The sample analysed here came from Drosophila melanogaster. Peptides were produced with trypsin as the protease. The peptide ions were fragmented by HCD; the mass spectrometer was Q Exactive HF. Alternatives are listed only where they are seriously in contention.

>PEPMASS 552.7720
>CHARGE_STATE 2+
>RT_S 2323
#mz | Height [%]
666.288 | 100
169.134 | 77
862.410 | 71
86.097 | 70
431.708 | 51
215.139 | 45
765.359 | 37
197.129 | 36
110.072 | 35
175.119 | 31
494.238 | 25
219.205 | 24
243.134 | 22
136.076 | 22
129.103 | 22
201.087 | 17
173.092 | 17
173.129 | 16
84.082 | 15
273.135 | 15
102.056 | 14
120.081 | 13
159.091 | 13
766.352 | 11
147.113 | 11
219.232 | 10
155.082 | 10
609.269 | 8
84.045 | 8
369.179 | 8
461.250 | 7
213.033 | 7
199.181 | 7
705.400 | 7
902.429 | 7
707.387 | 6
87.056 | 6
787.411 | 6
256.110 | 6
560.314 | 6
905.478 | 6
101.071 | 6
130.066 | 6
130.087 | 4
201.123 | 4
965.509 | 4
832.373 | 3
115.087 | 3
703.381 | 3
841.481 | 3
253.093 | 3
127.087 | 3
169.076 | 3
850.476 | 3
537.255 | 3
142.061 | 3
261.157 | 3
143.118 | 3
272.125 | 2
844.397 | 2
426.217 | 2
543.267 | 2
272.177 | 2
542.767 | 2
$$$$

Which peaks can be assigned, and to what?
175.12 (y(1)) | 494.24 (y(4)) | 609.27 (y(5)) | 666.29 (y(6)) | 765.36 (y(7)) | 862.41 (y(8)) | 431.71 (y(8)^2) | 243.13 (b(2)) | 844.40 (y(8)-H2O) | 215.14 (a(2)) | 169.13 (int(PV-CO)) | 197.13 (int(PV)) | 272.13 (int(VGD)) | 369.18 (int(PVGD)) | 84.05 (imm(E-H2O)) | 86.10 (imm(L/I)) | 102.06 (imm(E))

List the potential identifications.
LEPVGDSTMR [99%]

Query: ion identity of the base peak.
mz=666.288; ion=y(6); description=the last 6 residues (GDSTMR), charge 1+

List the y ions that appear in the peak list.
y1, y4, y5, y6, y7 and y8.

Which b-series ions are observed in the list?
b2.

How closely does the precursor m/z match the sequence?
The calculated m/z equals 552.7713; accordingly, the error equals +1.2 ppm.